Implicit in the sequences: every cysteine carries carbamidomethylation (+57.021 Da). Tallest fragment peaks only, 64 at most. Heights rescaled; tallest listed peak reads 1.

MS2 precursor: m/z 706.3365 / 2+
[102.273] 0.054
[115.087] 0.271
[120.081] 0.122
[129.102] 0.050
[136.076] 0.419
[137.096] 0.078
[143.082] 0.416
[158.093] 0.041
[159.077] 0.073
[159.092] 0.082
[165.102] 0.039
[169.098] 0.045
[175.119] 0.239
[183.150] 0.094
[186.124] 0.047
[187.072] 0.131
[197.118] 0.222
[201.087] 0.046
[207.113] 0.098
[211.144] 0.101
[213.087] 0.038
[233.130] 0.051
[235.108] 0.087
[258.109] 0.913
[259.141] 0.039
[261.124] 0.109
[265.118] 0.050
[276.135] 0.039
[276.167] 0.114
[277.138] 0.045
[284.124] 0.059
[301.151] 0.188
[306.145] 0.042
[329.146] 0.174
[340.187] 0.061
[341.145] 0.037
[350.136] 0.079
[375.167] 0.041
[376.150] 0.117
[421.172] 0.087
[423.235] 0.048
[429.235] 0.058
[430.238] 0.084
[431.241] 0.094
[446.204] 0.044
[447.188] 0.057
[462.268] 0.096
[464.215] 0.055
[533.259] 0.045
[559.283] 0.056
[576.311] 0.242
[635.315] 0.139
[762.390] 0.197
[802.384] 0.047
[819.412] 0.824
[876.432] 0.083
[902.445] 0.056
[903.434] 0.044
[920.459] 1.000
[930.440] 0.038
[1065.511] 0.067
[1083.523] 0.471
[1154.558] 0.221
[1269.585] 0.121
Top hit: AADAYTGWNSVTR - 99%
Molecular formula: C61H90N18O21; Calculated mass: 1410.6528 Da; Precursor error: +4.0 ppm; Intensity explained: 76%; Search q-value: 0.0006; Order taken from the database: S10-V11
Explained peaks:
175.119 → y1 +R
276.167 → y2 +T
462.268 → y4 +SV
576.311 → y5 +N
762.390 → y6 +W
819.412 → y7 +G
920.459 → y8 +T
1083.523 → y9 +Y
1154.558 → y10 +A
1269.585 → y11 +D
143.082 → b2 +AA
258.109 → b3 +D
329.146 → b4 +A
158.093 → y1-NH3
259.141 → y2-NH3
559.283 → y5-NH3
802.384 → y7-NH3
902.445 → y8-H2O
903.434 → y8-NH3
1065.511 → y9-H2O
533.259 → y9-H2O++
115.087 → a2
301.151 → a4
159.077 → TG internal
187.072 → AD internal
207.113 → AY-CO internal
235.108 → AY internal
265.118 → YT internal
350.136 → DAY internal
421.172 → ADAY internal
136.076 → imm Y
159.092 → imm W

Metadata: The digestion used trypsin. MS2 spectra: HCD, acquired on Q Exactive.